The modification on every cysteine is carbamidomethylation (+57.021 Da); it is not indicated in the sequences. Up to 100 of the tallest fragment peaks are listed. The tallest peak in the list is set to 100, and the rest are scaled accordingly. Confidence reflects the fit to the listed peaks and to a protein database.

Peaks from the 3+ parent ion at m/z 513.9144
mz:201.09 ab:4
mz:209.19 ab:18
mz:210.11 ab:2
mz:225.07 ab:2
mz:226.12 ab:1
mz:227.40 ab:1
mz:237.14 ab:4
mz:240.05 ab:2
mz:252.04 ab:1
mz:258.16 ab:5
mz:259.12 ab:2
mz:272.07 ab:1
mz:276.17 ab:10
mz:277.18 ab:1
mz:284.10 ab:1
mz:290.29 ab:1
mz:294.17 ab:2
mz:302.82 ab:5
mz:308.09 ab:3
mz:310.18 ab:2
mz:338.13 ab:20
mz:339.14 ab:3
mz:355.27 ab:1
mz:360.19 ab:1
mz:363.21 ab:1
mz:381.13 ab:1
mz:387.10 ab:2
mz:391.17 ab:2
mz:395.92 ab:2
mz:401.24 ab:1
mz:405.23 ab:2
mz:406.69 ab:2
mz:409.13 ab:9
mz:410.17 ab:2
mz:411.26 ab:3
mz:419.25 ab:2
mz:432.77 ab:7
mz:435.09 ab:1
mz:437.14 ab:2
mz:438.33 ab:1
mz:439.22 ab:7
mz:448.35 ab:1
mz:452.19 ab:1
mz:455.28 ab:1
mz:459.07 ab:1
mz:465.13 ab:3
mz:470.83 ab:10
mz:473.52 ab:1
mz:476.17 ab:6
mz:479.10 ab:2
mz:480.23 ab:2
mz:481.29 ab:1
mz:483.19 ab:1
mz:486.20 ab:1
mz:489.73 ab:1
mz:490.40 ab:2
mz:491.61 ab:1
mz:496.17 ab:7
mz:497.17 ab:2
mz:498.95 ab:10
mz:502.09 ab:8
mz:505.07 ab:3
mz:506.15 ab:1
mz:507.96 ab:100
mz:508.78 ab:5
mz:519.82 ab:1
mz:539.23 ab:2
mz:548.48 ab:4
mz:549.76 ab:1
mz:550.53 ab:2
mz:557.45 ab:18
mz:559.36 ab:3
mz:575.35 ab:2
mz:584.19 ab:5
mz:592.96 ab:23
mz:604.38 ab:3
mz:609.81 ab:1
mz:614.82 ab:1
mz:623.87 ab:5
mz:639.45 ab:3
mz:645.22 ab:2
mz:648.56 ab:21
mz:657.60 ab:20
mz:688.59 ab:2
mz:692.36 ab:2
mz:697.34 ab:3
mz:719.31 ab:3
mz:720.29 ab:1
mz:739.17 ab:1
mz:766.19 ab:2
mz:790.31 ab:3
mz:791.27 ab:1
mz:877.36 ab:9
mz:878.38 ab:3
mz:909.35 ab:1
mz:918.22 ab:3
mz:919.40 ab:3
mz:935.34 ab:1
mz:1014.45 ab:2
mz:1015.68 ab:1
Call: EPEAVHSADKAEEK (confidence 0.99)
Modifications: none
Chemical formula: C64H102N18O26
Monoisotopic mass: 1538.7213 Da
Bond coverage: 11 of 13
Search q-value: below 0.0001
Protein match: Spore coat protein O (cotO, O31622)
Measured neutral mass: 1538.721 Da
Fragment matches: y2 at 276.17, y3 at 405.23, y4 at 476.17, y5 at 604.38, y6 at 719.31, y7 at 790.31, y8 at 877.36, y8++ at 439.22, y10++ at 557.45, y11++ at 592.96, y12++ at 657.60, y13+++ at 470.83, b8++ at 411.26, y9-H2O++ at 498.95, y12-H2O++ at 648.56, b2-H2O at 209.19, b3-H2O at 338.13, b4-H2O at 409.13, b4-H2O 13C at 410.17, y6 13C at 720.29, y7 13C at 791.27, y8 13C at 878.38

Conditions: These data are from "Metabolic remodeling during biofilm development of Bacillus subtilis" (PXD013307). Taxon: Bacillus subtilis subsp. subtilis NCIB 3610 = ATCC 6051 = DSM 10. Sample details: strain: NCIB 3610; material: pellicle biofilm cells; time: 28 h. Proteolytic enzyme: trypsin. The spectra were recorded with HCD fragmentation. Fragment tolerance: 0.5 m/z.